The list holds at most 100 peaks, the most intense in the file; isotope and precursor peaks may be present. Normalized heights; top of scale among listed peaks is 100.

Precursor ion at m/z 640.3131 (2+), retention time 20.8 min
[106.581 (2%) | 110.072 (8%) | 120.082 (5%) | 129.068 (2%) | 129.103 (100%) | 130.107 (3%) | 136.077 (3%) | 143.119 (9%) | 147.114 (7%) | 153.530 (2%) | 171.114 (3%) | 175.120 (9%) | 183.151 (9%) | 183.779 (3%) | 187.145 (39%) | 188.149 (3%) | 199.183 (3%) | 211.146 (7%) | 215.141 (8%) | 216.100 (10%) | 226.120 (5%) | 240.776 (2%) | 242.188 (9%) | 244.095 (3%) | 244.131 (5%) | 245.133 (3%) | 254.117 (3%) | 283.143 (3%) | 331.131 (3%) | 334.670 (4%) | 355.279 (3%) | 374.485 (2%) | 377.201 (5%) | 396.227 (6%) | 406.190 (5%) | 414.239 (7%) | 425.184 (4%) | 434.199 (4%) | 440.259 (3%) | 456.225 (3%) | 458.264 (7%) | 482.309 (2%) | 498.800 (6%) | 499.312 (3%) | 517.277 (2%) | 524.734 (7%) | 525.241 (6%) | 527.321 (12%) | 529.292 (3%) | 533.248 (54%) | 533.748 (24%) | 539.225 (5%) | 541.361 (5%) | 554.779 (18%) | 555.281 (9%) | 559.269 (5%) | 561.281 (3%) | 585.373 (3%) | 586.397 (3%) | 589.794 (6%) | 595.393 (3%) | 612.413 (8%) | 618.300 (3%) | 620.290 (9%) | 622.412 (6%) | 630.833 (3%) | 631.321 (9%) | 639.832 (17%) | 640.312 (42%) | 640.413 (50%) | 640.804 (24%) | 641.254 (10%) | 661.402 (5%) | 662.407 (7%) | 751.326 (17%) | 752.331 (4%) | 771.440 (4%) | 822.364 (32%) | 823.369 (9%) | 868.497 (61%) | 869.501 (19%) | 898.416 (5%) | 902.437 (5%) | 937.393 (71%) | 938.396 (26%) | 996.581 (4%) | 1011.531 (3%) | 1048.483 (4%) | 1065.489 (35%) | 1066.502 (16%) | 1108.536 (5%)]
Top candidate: TLKDAMNEAMR
P(correct): 0.99
Not ruled out: none found
Modified residues: none; Formula: C51H90N16O18S2; Error: +4.4 ppm; Matched intensity: 44%; Backbone bonds with an ion: 8 of 10; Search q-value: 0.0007
Peak annotations:
m/z 175.120: y(1)
m/z 187.145: a(2)
m/z 188.149: a(2) isotope
m/z 215.141: b(2)
m/z 216.100: int(NE-CO)
m/z 242.188: int(LK)
m/z 244.095: int(NE)
m/z 244.131: int(KD)
m/z 377.201: y(3)
m/z 440.259: b(4)-H2O
m/z 458.264: b(4)
m/z 524.734: y(9)-NH3++
m/z 533.248: y(9)++
m/z 533.748: y(9)++ isotope
m/z 589.794: y(10)++
m/z 620.290: y(5)
m/z 640.312: prec++
m/z 751.326: y(6)
m/z 752.331: y(6) isotope
m/z 822.364: y(7)
m/z 823.369: y(7) isotope
m/z 937.393: y(8)
m/z 938.396: y(8) isotope
m/z 1065.489: y(9)
m/z 1066.502: y(9) isotope

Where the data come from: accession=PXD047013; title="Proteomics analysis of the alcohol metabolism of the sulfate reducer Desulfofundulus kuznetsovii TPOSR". Sample species: Desulfofundulus sp. TPOSR. Proteolytic enzyme: trypsin. Fragmentation by HCD; spectra measured on Orbitrap Exploris 480.